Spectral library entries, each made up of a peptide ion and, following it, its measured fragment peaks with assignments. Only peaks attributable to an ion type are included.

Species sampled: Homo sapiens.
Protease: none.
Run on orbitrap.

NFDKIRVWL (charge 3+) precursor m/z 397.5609
120.0812	100	imm F
132.1024	23	y1
159.0922	64	imm W
234.1245	13	a2
301.1560	10	b5-NH3 2+
442.2548	5	int. RVW
513.3151	6	int. DKIR
555.3418	9	y4-H2O
573.3524	16	y4
686.4362	24	y5
757.3982	13	b6-NH3
774.4296	12	b6
814.5370	9	y6
929.5588	13	y7
Probability correct: 99%